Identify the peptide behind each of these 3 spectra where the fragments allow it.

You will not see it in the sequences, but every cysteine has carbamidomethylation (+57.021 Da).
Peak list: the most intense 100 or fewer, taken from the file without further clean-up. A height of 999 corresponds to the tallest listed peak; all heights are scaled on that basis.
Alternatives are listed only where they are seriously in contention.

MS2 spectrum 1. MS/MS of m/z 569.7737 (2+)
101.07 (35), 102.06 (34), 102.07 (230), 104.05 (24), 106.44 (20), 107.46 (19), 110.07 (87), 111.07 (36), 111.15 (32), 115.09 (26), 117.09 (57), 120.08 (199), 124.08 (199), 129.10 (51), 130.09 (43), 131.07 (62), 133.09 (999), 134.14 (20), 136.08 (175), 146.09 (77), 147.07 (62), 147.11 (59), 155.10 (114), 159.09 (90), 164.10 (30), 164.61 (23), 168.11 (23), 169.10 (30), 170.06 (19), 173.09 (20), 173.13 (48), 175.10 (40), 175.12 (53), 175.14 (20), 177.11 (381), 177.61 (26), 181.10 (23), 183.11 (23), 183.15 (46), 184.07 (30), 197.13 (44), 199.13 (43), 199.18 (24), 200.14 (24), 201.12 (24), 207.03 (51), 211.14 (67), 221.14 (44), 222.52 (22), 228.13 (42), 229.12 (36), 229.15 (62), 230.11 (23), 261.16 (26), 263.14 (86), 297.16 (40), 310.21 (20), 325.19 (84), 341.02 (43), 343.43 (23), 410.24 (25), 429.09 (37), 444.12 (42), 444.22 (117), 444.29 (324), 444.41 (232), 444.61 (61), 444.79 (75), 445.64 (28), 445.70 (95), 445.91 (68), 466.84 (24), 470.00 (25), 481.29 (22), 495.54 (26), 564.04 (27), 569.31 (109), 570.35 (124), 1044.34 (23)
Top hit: no confident match

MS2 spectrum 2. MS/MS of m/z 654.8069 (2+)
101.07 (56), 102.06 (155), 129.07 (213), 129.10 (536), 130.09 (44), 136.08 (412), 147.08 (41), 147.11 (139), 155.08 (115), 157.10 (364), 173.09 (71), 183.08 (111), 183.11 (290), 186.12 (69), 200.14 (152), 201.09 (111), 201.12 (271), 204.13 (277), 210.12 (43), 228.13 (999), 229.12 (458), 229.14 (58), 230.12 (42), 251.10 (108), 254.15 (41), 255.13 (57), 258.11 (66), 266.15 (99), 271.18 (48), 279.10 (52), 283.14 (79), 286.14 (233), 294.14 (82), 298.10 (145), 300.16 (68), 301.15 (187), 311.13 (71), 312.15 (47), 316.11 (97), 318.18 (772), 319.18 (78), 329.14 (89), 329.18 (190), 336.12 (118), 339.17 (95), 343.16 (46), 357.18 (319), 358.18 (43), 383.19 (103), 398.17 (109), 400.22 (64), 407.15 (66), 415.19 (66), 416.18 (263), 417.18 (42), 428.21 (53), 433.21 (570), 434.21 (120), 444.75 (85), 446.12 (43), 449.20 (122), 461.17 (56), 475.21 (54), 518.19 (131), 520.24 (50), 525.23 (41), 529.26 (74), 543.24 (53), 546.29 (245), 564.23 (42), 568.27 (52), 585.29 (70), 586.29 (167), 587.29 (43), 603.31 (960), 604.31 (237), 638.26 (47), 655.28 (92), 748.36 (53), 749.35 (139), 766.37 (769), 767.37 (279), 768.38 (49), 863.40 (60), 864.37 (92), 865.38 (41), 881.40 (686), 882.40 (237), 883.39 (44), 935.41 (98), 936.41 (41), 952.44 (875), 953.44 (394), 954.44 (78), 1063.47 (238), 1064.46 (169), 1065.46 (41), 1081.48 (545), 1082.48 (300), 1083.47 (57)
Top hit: none found

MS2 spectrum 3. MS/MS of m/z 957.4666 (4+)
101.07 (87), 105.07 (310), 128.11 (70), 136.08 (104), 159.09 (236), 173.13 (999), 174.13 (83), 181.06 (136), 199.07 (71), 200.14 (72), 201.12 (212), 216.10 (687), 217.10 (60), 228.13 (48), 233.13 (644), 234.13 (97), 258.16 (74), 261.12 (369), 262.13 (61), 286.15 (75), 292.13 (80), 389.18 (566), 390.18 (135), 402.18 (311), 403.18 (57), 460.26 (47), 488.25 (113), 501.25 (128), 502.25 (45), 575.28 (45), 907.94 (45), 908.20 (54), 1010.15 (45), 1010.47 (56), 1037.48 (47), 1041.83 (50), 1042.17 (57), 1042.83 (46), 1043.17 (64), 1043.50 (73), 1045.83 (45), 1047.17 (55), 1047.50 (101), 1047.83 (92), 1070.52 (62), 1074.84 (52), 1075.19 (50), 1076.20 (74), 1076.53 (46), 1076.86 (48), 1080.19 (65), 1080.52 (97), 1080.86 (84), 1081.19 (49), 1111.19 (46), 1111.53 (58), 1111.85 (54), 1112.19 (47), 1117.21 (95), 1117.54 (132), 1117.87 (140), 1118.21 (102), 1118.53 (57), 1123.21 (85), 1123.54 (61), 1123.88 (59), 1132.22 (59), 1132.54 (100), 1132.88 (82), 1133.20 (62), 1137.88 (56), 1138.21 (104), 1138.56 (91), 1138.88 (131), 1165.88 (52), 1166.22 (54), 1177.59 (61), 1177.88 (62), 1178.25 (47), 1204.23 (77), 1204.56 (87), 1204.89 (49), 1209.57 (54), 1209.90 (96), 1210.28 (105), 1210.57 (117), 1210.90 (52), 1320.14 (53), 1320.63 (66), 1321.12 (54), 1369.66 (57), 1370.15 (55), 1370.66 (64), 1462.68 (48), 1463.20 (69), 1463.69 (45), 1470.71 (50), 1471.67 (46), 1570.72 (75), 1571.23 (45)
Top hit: unidentified

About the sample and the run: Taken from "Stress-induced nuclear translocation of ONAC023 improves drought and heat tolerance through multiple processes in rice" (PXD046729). The biological source of the sample is Oryza sativa. The study asks how the rice NAC transcription factor ONAC023 is moved into the nucleus under drought and heat stress. Anti-FLAG immunoprecipitation followed by mass spectrometry was done on seedlings of a line overexpressing FLAG-tagged ONAC023 and on wild-type seedlings, after drought or heat stress, in two repeats, to find interacting proteins. Instrument | LTQ Orbitrap Velos. The fragment scans are low resolution (about ±0.5 m/z).